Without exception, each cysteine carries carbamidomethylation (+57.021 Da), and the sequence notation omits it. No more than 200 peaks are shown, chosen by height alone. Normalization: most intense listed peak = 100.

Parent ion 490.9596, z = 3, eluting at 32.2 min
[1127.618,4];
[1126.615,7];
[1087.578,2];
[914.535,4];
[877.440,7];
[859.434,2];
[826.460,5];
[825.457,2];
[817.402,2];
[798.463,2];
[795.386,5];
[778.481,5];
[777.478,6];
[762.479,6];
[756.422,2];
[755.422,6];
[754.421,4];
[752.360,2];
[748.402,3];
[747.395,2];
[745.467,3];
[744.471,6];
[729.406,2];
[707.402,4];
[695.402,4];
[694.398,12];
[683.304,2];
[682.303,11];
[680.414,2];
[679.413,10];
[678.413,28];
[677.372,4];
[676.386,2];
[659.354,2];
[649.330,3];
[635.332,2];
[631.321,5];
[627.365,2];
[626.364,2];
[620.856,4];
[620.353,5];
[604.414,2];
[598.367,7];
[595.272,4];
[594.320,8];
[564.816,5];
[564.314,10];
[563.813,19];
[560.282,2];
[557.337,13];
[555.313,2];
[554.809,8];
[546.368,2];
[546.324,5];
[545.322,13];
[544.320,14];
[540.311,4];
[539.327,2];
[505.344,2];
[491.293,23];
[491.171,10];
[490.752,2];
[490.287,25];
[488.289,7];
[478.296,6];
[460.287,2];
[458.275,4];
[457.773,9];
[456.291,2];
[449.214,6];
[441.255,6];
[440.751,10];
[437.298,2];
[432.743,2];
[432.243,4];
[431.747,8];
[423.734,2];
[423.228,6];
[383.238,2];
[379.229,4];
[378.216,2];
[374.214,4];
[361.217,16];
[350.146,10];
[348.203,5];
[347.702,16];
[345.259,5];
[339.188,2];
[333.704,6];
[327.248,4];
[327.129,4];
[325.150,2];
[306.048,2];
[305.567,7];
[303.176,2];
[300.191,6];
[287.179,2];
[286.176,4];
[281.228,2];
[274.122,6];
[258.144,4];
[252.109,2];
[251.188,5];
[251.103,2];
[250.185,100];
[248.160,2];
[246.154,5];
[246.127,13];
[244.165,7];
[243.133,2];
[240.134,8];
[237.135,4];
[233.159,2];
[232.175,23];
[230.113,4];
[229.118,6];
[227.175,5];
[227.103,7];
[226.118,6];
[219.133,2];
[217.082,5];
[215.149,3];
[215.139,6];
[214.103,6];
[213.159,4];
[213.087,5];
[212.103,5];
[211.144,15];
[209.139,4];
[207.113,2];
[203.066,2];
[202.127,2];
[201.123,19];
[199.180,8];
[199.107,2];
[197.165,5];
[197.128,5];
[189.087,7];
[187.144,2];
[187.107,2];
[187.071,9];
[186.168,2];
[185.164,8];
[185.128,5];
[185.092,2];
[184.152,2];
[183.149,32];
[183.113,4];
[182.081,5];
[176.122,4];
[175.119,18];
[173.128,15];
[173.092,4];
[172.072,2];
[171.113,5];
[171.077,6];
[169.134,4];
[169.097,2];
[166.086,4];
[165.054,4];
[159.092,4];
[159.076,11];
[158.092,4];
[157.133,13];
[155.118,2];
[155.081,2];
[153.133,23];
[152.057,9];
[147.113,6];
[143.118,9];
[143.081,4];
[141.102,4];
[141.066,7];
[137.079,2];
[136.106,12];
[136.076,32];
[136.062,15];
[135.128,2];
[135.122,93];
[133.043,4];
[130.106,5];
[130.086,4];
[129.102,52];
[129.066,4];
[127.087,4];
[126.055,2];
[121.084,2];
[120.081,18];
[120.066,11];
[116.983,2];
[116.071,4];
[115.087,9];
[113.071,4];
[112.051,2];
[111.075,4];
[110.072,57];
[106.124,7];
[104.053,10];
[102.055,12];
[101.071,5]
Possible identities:
#1 K(+6.02)PLPDHVSIVEPK(+6.02): 0.99
Formula: C55[13C]12H111N17O19; Theoretical neutral mass: 1469.8645 Da; Intensity explained: 42%; Bond coverage: 10 of 12; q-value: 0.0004; Protein: Small ribosomal subunit protein uS3 (Rps3, P62908); Location: 202-214; Taxon: Mus musculus; Neutral mass: 1469.857 Da
Explained peaks: y1 153.133 | y2 250.185 | y3 379.229 | y4 478.296 | y6 678.413 | y7 777.478 | y8 914.535 | y8++ 457.773 | y10 1126.615 | y10++ 563.813 | y11++ 620.353 | b2 232.175 | b3 345.259 | b5 557.337 | b6 694.398 | b6++ 347.702 | b8++ 440.751 | y1-H2O 135.122 | y1-NH3 136.106 | y2-NH3 233.159 | y3-H2O 361.217 | y4-H2O 460.287 | y10-H2O++ 554.809 | b2-NH3 215.149 | b3-H2O 327.248 | b5-H2O 539.327 | b5-NH3 540.311 | b6-H2O 676.386 | b6-NH3 677.372 | b6-NH3++ 339.188 | b8-H2O++ 431.747 | b8-NH3++ 432.243 | b9-H2O++ 488.289 | int. VSI 300.191 | int. PDH 350.146 | int. PDHV 449.214 | int. PLPDH 560.282 | int. PDHVSI 649.330 | int. PLPDHV 659.354 | immonium E 102.055 | immonium H 110.072 | immonium H isotope 111.075 | y2 isotope 251.188 | b6++ isotope 348.203 | b8-NH3++ isotope 432.743 | b8++ isotope 441.255 | y8++ isotope 458.275 | y10-H2O++ isotope 555.313 | y10++ isotope 564.314 | y10++ 2nd isotope 564.816 | y11++ isotope 620.856 | y6 isotope 679.413 | y6 2nd isotope 680.414 | b6 isotope 695.402 | y7 isotope 778.481 | y10 isotope 1127.618

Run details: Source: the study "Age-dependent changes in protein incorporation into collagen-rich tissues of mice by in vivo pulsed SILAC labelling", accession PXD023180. The sample was taken from Mus musculus. Sample details: treatment: pulsed SILAC heavy lysine diet. Digestion of the proteins employed trypsin. For these spectra the fragmentation method was HCD.